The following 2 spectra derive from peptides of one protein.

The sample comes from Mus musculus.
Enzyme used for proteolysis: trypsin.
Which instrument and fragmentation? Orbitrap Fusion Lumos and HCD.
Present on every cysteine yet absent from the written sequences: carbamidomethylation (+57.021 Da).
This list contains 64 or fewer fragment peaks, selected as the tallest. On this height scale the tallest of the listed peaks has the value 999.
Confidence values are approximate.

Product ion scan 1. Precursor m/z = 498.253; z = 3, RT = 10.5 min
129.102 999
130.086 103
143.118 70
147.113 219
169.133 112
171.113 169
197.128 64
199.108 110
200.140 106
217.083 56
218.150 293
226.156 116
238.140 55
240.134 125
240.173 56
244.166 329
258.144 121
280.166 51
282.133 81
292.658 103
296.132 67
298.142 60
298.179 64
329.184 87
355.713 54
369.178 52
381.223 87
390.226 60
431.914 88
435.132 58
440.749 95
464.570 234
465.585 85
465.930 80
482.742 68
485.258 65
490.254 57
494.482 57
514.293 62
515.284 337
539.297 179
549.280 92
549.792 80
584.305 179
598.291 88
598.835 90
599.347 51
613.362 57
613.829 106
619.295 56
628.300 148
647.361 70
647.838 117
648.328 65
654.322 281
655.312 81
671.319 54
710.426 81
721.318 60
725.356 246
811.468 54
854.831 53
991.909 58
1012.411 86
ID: TPVKEGAKS[Phospho]PAEAK
Chance of being right: 99%
Fragment annotation:
129.102 999 y1-H2O
130.086 103 y1-NH3
143.118 70 ?
147.113 219 y1
169.133 112 ?
171.113 169 a2
197.128 64 ?
199.108 110 b2
200.140 106 y2-H2O
217.083 56 ?
218.150 293 y2
226.156 116 ?
238.140 55 ?
240.134 125 ?
240.173 56 ?
244.166 329 ?
258.144 121 y5++
280.166 51 b3-H2O
282.133 81 ?
292.658 103 y6-H3PO4++
296.132 67 ?
298.142 60 int(PAE)
298.179 64 b3
329.184 87 y3-H2O
355.713 54 ?
369.178 52 int(PAEA)
381.223 87 ?
390.226 60 ?
431.914 88 ?
435.132 58 ?
440.749 95 b9-H3PO4++
464.570 234 y13+++
465.585 85 ?
465.930 80 ?
482.742 68 ?
485.258 65 y10-H3PO4++
490.254 57 ?
494.482 57 ?
514.293 62 ?
515.284 337 y5
539.297 179 ?
549.280 92 ?
549.792 80 ?
584.305 179 y6-H3PO4
598.291 88 y11++
598.835 90 y12-H3PO4++
599.347 51 ?
613.362 57 ?
613.829 106 ?
619.295 56 ?
628.300 148 ?
647.361 70 y13-H3PO4++
647.838 117 ?
648.328 65 ?
654.322 281 ?
655.312 81 ?
671.319 54 ?
710.426 81 ?
721.318 60 ?
725.356 246 ?
811.468 54 b8
854.831 53 ?
991.909 58 ?
1012.411 86 ?

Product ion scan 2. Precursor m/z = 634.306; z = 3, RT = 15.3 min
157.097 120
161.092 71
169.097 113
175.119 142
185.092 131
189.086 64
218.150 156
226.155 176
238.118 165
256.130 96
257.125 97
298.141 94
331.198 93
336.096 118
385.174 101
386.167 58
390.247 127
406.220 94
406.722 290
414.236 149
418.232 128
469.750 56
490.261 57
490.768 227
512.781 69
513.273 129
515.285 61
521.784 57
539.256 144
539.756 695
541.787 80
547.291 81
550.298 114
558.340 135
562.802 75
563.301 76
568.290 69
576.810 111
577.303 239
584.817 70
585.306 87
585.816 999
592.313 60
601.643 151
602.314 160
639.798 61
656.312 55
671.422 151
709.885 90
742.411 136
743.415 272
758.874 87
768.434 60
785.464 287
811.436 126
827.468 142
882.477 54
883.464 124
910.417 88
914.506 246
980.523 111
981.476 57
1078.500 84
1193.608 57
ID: SPAEPKS[Phospho]PAEPKSPAEAK
Chance of being right: 99%
Fragment annotation:
157.097 120 a2
161.092 71 ?
169.097 113 ?
175.119 142 ?
185.092 131 b2
189.086 64 ?
218.150 156 y2
226.155 176 ?
238.118 165 b3-H2O
256.130 96 b3
257.125 97 ?
298.141 94 int(PAE)
331.198 93 ?
336.096 118 int(S[Phospho]PA)
385.174 101 b4
386.167 58 ?
390.247 127 ?
406.220 94 ?
406.722 290 ?
414.236 149 y8++
418.232 128 y4
469.750 56 y9-H2O++
490.261 57 ?
490.768 227 ?
512.781 69 ?
513.273 129 ?
515.285 61 y5
521.784 57 ?
539.256 144 ?
539.756 695 ?
541.787 80 ?
547.291 81 ?
550.298 114 ?
558.340 135 ?
562.802 75 y11++
563.301 76 y11++ isotope
568.290 69 ?
576.810 111 ?
577.303 239 ?
584.817 70 ?
585.306 87 ?
585.816 999 ?
592.313 60 b6-H2O
601.643 151 precursor-H3PO4+++
602.314 160 y6
639.798 61 ?
656.312 55 ?
671.422 151 ?
709.885 90 y14-H3PO4++
742.411 136 ?
743.415 272 ?
758.874 87 y14++
768.434 60 ?
785.464 287 ?
811.436 126 ?
827.468 142 y8
882.477 54 ?
883.464 124 ?
910.417 88 ?
914.506 246 ?
980.523 111 ?
981.476 57 ?
1078.500 84 ?
1193.608 57 y12-H3PO4

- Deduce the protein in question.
  Neurofilament heavy polypeptide (Nefh, P19246).

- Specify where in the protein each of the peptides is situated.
  SPAEPKSPAEPKSPAEAK (559-576), TPVKEGAKSPAEAK (775-788).

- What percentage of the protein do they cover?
  Sequence coverage is 3% (32 of 1090 residues).